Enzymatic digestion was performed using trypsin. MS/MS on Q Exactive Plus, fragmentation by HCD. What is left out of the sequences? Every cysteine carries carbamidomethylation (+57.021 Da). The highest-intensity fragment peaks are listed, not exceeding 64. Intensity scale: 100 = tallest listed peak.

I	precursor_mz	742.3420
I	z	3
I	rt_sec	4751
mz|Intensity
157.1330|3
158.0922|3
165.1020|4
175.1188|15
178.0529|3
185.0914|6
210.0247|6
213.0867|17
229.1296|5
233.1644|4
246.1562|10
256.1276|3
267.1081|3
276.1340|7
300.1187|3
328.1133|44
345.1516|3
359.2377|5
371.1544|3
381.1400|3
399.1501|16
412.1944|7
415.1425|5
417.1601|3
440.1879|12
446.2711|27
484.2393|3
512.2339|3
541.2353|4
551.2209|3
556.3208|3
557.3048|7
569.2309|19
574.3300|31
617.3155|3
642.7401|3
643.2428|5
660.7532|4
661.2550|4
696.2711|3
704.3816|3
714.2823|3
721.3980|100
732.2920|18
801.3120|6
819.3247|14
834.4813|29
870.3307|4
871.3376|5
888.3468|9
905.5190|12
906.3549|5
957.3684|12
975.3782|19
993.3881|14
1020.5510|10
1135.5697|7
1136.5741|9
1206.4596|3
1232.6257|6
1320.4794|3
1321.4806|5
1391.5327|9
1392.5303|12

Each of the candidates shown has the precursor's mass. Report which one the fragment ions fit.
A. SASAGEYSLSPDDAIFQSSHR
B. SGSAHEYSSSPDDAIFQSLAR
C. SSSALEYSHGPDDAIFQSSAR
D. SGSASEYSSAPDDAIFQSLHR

Candidate B.

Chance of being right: 99%
Fragment assignments: y1-NH3 at 158.09 | y1 at 175.12 | internal SP at 185.09 | internal PD at 213.09 | y2-NH3 at 229.13 | y2 at 246.16 | internal HE at 267.11 | internal FQ at 276.13 | internal SPD at 300.12 | internal PDD at 328.11 | y3 at 359.24 | internal PDDA at 399.15 | a5 at 412.19 | internal SPDD at 415.14 | b5 at 440.19 | y4 at 446.27 | internal PDDAI at 512.23 | a6 at 541.24 | b6-H2O at 551.22 | y5-H2O at 556.32 | y5-NH3 at 557.30 | b6 at 569.23 | y5 at 574.33 | b13^2 at 660.75 | b13^2 isotope at 661.26 | b14^2 at 696.27 | b7-H2O at 714.28 | y6 at 721.40 | b7 at 732.29 | b8-H2O at 801.31 | b8 at 819.32 | y7 at 834.48 | b9-H2O at 888.35 | y8 at 905.52 | b9 at 906.35 | b10-H2O at 975.38 | b10 at 993.39 | y9 at 1020.55 | y10 at 1135.57 | y10 isotope at 1136.57 | y11 at 1232.63 | b14 at 1391.53 | b14 isotope at 1392.53